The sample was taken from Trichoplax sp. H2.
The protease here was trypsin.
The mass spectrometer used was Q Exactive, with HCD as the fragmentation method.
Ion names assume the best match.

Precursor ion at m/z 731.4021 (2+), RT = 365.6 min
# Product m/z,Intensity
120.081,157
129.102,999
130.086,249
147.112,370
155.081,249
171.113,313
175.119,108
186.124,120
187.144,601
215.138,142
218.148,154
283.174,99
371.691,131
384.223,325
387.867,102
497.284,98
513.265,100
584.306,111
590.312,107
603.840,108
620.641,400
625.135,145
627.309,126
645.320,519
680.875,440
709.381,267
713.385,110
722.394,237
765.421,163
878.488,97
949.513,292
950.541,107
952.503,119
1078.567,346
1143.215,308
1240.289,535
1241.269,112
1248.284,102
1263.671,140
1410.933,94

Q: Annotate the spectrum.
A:
ion	m/z
y1-H2O	129.102
y13++	680.875
y1	147.112
y10	1078.567
b4	384.223
a2	171.113
y1-NH3	130.086
precursor-H2O++	722.394
y7	765.421
F immonium	120.081
y2	218.148
y12	1263.671
b6	584.306
y11++	603.840
b5	513.265
int(PGK)	283.174
y8	878.488

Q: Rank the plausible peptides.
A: TPGKEAIAIESFAK
Estimated probability: 0.99

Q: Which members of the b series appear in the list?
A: b4, b5 and b6.

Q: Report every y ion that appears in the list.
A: y1, y2, y7, y8, y10, y11, y12 and y13.